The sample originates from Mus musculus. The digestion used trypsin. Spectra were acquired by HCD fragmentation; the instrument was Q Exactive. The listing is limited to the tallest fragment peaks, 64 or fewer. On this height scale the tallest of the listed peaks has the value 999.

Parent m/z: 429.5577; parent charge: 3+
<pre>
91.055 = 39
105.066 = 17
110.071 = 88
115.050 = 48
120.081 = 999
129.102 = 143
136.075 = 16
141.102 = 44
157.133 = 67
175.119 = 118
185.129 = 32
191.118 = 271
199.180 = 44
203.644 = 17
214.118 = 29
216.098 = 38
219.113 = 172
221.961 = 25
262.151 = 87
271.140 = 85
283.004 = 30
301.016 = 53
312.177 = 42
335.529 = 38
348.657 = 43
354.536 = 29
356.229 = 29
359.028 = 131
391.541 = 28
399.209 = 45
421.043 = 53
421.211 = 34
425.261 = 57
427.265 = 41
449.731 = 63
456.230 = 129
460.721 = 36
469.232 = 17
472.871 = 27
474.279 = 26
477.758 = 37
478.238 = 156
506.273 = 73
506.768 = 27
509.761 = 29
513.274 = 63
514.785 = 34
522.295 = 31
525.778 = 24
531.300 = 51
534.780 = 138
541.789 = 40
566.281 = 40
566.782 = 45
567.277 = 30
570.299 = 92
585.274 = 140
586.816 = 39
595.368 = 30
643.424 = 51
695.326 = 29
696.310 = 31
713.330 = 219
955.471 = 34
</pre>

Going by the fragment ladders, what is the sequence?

At charge 3+, a precursor m/z of 429.5577 gives a neutral mass of 1285.651 Da.

The y ions, taken from the C-terminus, build up from water plus a proton (19.018):
y1 175.119: +156.101 = R
y2 262.151: +87.032 = S
y3 399.209: +137.058 = H
y4 456.230: +57.021 = G
y5 585.274: +129.044 = E
y6 713.330: +128.056 = Q
y 955.471: +242.141 = a gap that could be E + L/I, or K + N
Remainder from the last y ion to MH+: 331.19 = a stretch of undetermined residues

Sequence with mass gaps: <gap 331.19><gap 242.141>QEGHSR.

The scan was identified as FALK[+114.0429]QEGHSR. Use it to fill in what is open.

- FAL: calculated 331.190, observed 331.19
- K[+114.0429]: calculated 242.138, observed 242.141
Calculated mass 1285.653 Da; observed 1285.651 Da.

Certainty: 99%
Peak identities: 175.119 y1+, 262.151 y2+, 399.209 y3+, 456.230 y4+, 585.274 y5+, 713.330 y6+, 955.471 y7+, 478.238 y7++, 534.780 y8++, 570.299 y9++, 219.113 b2+, 695.326 y6-H2O+, 696.310 y6-NH3+, 348.657 y6-NH3++, 469.232 y7-H2O++, 525.778 y8-H2O++, 191.118 a2+, 157.133 int AL-CO, 185.129 int AL, 356.229 int LK[+114.0429], 427.265 int ALK[+114.0429], 110.071 immonium H, 120.081 immonium F